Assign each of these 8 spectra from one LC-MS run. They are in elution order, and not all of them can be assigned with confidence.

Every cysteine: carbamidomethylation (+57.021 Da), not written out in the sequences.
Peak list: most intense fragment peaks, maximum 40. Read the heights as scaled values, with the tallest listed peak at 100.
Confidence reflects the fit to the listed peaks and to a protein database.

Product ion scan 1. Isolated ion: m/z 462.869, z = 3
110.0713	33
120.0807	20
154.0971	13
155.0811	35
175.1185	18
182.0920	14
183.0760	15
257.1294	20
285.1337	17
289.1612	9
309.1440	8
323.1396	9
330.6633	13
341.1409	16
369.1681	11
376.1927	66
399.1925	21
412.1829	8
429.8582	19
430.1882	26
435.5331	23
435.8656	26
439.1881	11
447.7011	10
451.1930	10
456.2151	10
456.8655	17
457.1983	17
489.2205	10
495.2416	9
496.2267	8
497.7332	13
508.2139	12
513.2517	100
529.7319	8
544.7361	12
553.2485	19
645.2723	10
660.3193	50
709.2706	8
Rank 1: QAEM(+15.99)NHFHSNR
P(correct): 0.99
From protein: Sorting nexin-9 (SNX9, Q9Y5X1)
Ion assignments:
110.0713	33	Imm-H
120.0807	20	Imm-F
154.0971	13	unknown
155.0811	35	unknown
175.1185	18	y1+
182.0920	14	b2-H2O+
183.0760	15	b2-NH3+
257.1294	20	y4++
285.1337	17	int. HF
289.1612	9	y2+
309.1440	8	unknown
323.1396	9	unknown
330.6633	13	y5++
341.1409	16	unknown
369.1681	11	unknown
376.1927	66	y3+
399.1925	21	y6++
412.1829	8	b4-CH4SO+
429.8582	19	unknown
430.1882	26	unknown
435.5331	23	unknown
435.8656	26	unknown
439.1881	11	unknown
447.7011	10	y7-NH3++
451.1930	10	unknown
456.2151	10	y7++
456.8655	17	precursor-H2O+++
457.1983	17	precursor-NH3+++
489.2205	10	unknown
495.2416	9	y4-H2O+
496.2267	8	y4-NH3+
497.7332	13	y8-CH4SO++
508.2139	12	unknown
513.2517	100	y4+
529.7319	8	y8++
544.7361	12	unknown
553.2485	19	unknown
645.2723	10	unknown
660.3193	50	y5+
709.2706	8	b6-H2O+

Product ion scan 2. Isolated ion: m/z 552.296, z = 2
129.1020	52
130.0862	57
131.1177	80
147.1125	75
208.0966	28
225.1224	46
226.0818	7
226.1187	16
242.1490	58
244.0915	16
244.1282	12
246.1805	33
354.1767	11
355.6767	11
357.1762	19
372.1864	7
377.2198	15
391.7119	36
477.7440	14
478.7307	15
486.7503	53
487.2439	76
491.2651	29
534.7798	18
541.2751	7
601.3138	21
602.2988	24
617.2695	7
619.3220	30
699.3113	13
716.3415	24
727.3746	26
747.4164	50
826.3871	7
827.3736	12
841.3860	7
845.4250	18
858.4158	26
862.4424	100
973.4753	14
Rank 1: LQDKQNMVK
P(correct): 0.99
From protein: Sorting nexin-9 (SNX9, Q9Y5X1)
Ion assignments:
129.1020	52	y1-H2O+
130.0862	57	y1-NH3+
131.1177	80	unknown
147.1125	75	y1+
208.0966	28	unknown
225.1224	46	b2-NH3+
226.0818	7	unknown
226.1187	16	unknown
242.1490	58	b2+
244.0915	16	int. QD
244.1282	12	int. DK
246.1805	33	y2+
354.1767	11	unknown
355.6767	11	b6-NH3++
357.1762	19	b3+
372.1864	7	int. QDK
377.2198	15	y3+
391.7119	36	unknown
477.7440	14	unknown
478.7307	15	unknown
486.7503	53	y8-H2O++
487.2439	76	y8-NH3++
491.2651	29	y4+
534.7798	18	unknown
541.2751	7	unknown
601.3138	21	unknown
602.2988	24	y5-NH3+
617.2695	7	unknown
619.3220	30	y5+
699.3113	13	unknown
716.3415	24	unknown
727.3746	26	b6+
747.4164	50	y6+
826.3871	7	unknown
827.3736	12	unknown
841.3860	7	b7-NH3+
845.4250	18	unknown
858.4158	26	b7+
862.4424	100	y7+
973.4753	14	y8-NH3+

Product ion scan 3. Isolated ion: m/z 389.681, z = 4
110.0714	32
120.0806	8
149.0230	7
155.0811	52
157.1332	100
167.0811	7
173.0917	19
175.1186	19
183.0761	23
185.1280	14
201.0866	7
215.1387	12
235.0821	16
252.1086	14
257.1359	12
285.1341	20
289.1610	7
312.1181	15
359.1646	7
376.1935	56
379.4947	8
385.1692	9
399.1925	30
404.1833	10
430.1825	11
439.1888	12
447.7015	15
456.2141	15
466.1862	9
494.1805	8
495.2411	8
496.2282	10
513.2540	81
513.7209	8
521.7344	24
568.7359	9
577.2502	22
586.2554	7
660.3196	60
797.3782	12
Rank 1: ALQ(+0.98)AEMNHFHSNR
P(correct): 0.95
From protein: Sorting nexin-9 (SNX9, Q9Y5X1)
Ion assignments:
110.0714	32	Imm-H
120.0806	8	Imm-F
149.0230	7	unknown
155.0811	52	unknown
157.1332	100	a2+
167.0811	7	unknown
173.0917	19	int. Q(+0.98)A-CO
175.1186	19	y1+
183.0761	23	unknown
185.1280	14	b2+
201.0866	7	int. Q(+0.98)A
215.1387	12	unknown
235.0821	16	unknown
252.1086	14	int. NH
257.1359	12	unknown
285.1341	20	int. HF
289.1610	7	y2+
312.1181	15	unknown
359.1646	7	y3-NH3+
376.1935	56	y3+
379.4947	8	unknown
385.1692	9	unknown
399.1925	30	y6++
404.1833	10	unknown
430.1825	11	unknown
439.1888	12	unknown
447.7015	15	y7-NH3++
456.2141	15	y7++
466.1862	9	unknown
494.1805	8	unknown
495.2411	8	y4-H2O+
496.2282	10	y4-NH3+
513.2540	81	y4+
513.7209	8	b9-NH3++
521.7344	24	y8++
568.7359	9	unknown
577.2502	22	y9-H2O++
586.2554	7	y9++
660.3196	60	y5+
797.3782	12	y6+

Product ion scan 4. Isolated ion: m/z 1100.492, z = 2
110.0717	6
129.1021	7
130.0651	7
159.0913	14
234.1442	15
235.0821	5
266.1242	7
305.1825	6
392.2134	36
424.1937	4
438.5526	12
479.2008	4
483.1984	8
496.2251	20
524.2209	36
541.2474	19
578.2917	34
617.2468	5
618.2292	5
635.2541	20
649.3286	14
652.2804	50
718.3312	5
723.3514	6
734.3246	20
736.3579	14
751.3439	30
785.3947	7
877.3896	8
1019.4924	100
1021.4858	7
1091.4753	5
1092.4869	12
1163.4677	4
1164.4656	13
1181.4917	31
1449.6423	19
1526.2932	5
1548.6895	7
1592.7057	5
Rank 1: ASNNHQVGSGNDPWSAWSASK
P(correct): 0.99
From protein: Sorting nexin-9 (SNX9, Q9Y5X1)
Ion assignments:
110.0717	6	Imm-H
129.1021	7	y1-H2O+
130.0651	7	unknown
159.0913	14	Imm-W
234.1442	15	y2+
235.0821	5	unknown
266.1242	7	int. HQ
305.1825	6	y3+
392.2134	36	y4+
424.1937	4	unknown
438.5526	12	unknown
479.2008	4	unknown
483.1984	8	unknown
496.2251	20	a5+
524.2209	36	b5+
541.2474	19	unknown
578.2917	34	y5+
617.2468	5	unknown
618.2292	5	unknown
635.2541	20	b6-NH3+
649.3286	14	y6+
652.2804	50	b6+
718.3312	5	unknown
723.3514	6	a7+
734.3246	20	b7-NH3+
736.3579	14	y7+
751.3439	30	b7+
785.3947	7	unknown
877.3896	8	b9-H2O+
1019.4924	100	y9+
1021.4858	7	unknown
1091.4753	5	precursor-H2O++
1092.4869	12	unknown
1163.4677	4	unknown
1164.4656	13	b12-NH3+
1181.4917	31	b12+
1449.6423	19	y14+
1526.2932	5	unknown
1548.6895	7	unknown
1592.7057	5	unknown

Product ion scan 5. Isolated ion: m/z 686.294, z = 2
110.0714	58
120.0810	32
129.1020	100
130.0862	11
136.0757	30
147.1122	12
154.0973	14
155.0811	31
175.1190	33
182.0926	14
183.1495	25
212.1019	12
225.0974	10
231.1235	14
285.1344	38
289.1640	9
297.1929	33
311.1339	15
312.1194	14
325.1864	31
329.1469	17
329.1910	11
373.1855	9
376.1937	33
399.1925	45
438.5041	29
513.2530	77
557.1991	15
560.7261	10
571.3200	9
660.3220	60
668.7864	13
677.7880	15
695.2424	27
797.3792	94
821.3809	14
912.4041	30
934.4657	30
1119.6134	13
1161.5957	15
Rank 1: QAEMN(+0.98)HFHSNR
P(correct): 0.99
From protein: Sorting nexin-9 (SNX9, Q9Y5X1)
Ion assignments:
110.0714	58	Imm-H
120.0810	32	Imm-F
129.1020	100	unknown
130.0862	11	unknown
136.0757	30	unknown
147.1122	12	unknown
154.0973	14	unknown
155.0811	31	unknown
175.1190	33	y1+
182.0926	14	b2-H2O+
183.1495	25	unknown
212.1019	12	unknown
225.0974	10	int. HS
231.1235	14	unknown
285.1344	38	int. HF
289.1640	9	y2+
297.1929	33	unknown
311.1339	15	b3-H2O+
312.1194	14	b3-NH3+
325.1864	31	unknown
329.1469	17	b3+
329.1910	11	unknown
373.1855	9	unknown
376.1937	33	y3+
399.1925	45	y6++
438.5041	29	unknown
513.2530	77	y4+
557.1991	15	b5-H2O+
560.7261	10	unknown
571.3200	9	unknown
660.3220	60	y5+
668.7864	13	unknown
677.7880	15	precursor-NH3++
695.2424	27	b6-NH3+
797.3792	94	y6+
821.3809	14	unknown
912.4041	30	y7+
934.4657	30	unknown
1119.6134	13	unknown
1161.5957	15	unknown

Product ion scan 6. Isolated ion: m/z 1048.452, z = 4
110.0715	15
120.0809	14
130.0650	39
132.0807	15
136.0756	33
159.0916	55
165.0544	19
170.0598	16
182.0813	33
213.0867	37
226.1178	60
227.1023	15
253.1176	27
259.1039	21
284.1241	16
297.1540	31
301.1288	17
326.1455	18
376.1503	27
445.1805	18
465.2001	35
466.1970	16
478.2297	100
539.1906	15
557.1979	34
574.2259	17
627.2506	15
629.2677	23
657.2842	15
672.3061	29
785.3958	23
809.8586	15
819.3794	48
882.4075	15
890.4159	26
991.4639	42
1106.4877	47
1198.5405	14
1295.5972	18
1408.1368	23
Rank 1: SGNWESSEGWGAQPEGAGAQRNTNTPN(+0.98)NWDTAFGHPQAY
P(correct): 0.30
Other contenders: SGNWESSEGWGAQPEGAGAQRNTNTPNN(+0.98)WDTAFGHPQAY (0.20); SGNWESSEGWGAQPEGAGAQRNTN(+0.98)TPNNWDTAFGHPQAY (0.15); SGNWESSEGWGAQPEGAGAQRN(+0.98)TNTPNNWDTAFGHPQAY (0.10)
The site of the modification is ambiguous.
Ion assignments for the first candidate:
110.0715	15	Imm-H
120.0809	14	Imm-F
130.0650	39	unknown
132.0807	15	unknown
136.0756	33	Imm-Y
159.0916	55	Imm-W
165.0544	19	unknown
170.0598	16	unknown
182.0813	33	y1+
213.0867	37	int. PN(+0.98)
226.1178	60	int. QP
227.1023	15	int. PE
253.1176	27	y2+
259.1039	21	b3+
284.1241	16	int. PEG
297.1540	31	int. AQP
301.1288	17	int. NW
326.1455	18	unknown
376.1503	27	unknown
445.1805	18	b4+
465.2001	35	unknown
466.1970	16	unknown
478.2297	100	y4+
539.1906	15	unknown
557.1979	34	b5-NH3+
574.2259	17	b5+
627.2506	15	unknown
629.2677	23	unknown
657.2842	15	unknown
672.3061	29	y6+
785.3958	23	unknown
809.8586	15	unknown
819.3794	48	y7+
882.4075	15	unknown
890.4159	26	y8+
991.4639	42	y9+
1106.4877	47	y10+
1198.5405	14	unknown
1295.5972	18	unknown
1408.1368	23	y26++

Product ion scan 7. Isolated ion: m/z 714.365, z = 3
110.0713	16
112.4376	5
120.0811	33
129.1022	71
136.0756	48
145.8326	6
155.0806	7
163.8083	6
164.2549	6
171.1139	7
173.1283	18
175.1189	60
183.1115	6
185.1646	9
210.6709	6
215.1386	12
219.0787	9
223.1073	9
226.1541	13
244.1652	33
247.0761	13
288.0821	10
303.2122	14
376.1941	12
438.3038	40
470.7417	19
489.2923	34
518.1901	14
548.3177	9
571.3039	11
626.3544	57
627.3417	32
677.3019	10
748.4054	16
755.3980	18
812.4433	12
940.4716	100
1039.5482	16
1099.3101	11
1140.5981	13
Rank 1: MDDGVKELLTVGQEHWKR
P(correct): 0.99
From protein: Sorting nexin-9 (SNX9, Q9Y5X1)
Ion assignments:
110.0713	16	Imm-H
112.4376	5	unknown
120.0811	33	unknown
129.1022	71	unknown
136.0756	48	unknown
145.8326	6	unknown
155.0806	7	unknown
163.8083	6	unknown
164.2549	6	unknown
171.1139	7	unknown
173.1283	18	unknown
175.1189	60	y1+
183.1115	6	unknown
185.1646	9	unknown
210.6709	6	unknown
215.1386	12	int. LT
219.0787	9	a2+
223.1073	9	unknown
226.1541	13	unknown
244.1652	33	unknown
247.0761	13	b2+
288.0821	10	int. DDG
303.2122	14	y2+
376.1941	12	unknown
438.3038	40	unknown
470.7417	19	y7++
489.2923	34	y3+
518.1901	14	b5+
548.3177	9	unknown
571.3039	11	unknown
626.3544	57	y4+
627.3417	32	y10++
677.3019	10	unknown
748.4054	16	y12++
755.3980	18	y5+
812.4433	12	y13++
940.4716	100	y7+
1039.5482	16	y8+
1099.3101	11	unknown
1140.5981	13	y9+

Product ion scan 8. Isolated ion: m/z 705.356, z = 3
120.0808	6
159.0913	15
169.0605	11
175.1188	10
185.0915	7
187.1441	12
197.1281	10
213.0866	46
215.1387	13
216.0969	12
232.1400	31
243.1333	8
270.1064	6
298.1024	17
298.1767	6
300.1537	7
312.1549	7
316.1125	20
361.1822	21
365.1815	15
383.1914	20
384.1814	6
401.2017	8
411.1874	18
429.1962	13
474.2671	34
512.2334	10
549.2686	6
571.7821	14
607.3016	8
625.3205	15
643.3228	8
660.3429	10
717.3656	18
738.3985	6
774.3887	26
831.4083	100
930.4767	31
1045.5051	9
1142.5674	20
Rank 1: EGEIITITNPDVGGGWLEGR isolated at M+1
P(correct): 0.90
From protein: Sorting nexin-9 (SNX9, Q9Y5X1)
Ion assignments:
120.0808	6	unknown
159.0913	15	Imm-W
169.0605	11	b2-H2O+
175.1188	10	y1+
185.0915	7	int. PD-CO
187.1441	12	int. IT-CO
197.1281	10	int. IT-H2O
213.0866	46	int. PD
215.1387	13	int. IT
216.0969	12	int. TN
232.1400	31	y2+
243.1333	8	int. EI
270.1064	6	unknown
298.1024	17	b3-H2O+
298.1767	6	unknown
300.1537	7	int. GEI
312.1549	7	int. PDV
316.1125	20	b3+
361.1822	21	y3+
365.1815	15	unknown
383.1914	20	unknown
384.1814	6	unknown
401.2017	8	a4+
411.1874	18	b4-H2O+
429.1962	13	b4+
474.2671	34	y4+
512.2334	10	unknown
549.2686	6	unknown
571.7821	14	y11++
607.3016	8	unknown
625.3205	15	b6-H2O+
643.3228	8	b6+
660.3429	10	y5+
717.3656	18	y6+
738.3985	6	b7-H2O+
774.3887	26	y7+
831.4083	100	y8+
930.4767	31	y9+
1045.5051	9	y10+
1142.5674	20	y11+

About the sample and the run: Taxonomy: Homo sapiens. The fragmentation method was HCD.